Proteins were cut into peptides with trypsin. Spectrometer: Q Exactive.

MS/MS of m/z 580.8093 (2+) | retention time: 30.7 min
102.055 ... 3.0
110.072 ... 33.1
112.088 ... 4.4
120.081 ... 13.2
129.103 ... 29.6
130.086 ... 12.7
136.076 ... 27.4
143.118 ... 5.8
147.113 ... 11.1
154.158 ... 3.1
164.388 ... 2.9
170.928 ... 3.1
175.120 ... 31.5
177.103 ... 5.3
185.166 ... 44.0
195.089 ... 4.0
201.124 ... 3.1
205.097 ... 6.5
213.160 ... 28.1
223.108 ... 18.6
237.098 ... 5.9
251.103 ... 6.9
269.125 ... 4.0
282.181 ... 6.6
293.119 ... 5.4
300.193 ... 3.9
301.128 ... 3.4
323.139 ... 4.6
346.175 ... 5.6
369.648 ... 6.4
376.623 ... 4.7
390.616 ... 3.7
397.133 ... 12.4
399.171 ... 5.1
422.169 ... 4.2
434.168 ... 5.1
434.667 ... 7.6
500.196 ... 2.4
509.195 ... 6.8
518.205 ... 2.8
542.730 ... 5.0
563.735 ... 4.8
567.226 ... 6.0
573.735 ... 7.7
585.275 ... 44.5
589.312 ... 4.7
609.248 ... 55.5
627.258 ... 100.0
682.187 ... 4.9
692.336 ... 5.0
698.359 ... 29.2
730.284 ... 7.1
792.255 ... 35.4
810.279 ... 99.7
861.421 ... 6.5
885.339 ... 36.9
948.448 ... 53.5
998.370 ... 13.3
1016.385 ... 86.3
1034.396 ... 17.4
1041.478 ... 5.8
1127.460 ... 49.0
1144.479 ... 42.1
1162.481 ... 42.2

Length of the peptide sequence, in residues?
It has 10 residues.

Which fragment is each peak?
110.072 = imm(H) | 112.088 = imm(R-NH3) | 136.076 = imm(Y) | 175.120 = y1 | 185.166 = a2 | 213.160 = b2 | 282.181 = b3-H2O | 300.193 = b3 | 585.275 = y5 | 698.359 = y6 | 861.421 = y7 | 948.448 = y8

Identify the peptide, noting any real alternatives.
VLSYLGHTDR 99%